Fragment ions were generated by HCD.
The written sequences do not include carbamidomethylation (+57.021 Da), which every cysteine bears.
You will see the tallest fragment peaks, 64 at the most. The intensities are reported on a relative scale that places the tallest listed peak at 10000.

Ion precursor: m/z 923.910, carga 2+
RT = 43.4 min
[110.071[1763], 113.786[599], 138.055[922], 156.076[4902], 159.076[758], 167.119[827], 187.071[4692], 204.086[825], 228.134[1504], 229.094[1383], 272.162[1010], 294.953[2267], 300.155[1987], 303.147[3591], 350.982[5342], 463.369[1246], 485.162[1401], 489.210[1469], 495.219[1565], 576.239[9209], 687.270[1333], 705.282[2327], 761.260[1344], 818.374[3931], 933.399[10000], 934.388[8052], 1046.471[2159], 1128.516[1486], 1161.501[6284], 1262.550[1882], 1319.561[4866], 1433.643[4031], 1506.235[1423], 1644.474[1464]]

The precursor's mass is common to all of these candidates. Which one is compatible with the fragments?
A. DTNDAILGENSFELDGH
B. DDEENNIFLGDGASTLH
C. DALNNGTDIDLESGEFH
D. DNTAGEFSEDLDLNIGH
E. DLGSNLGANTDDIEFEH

Select C (DALNNGTDIDLESGEFH). Matched b and y ion counts: 1 for A, 2 for B, 14 for C, 1 for D and 1 for E.

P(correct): 99%
Identified fragments: immonium H at 110.071, y(1) at 156.076, a(2) at 159.076, b(2) at 187.071, internal-LN at 228.134, internal-NN at 229.094, a(3) at 272.162, b(3) at 300.155, y(2) at 303.147, y(4) at 489.210, y(5) at 576.239, y(6)-H2O at 687.270, y(6) at 705.282, y(7) at 818.374, y(8) at 933.399, y(9) at 1046.471, y(10) at 1161.501, y(11) at 1262.550, y(12) at 1319.561, y(13) at 1433.643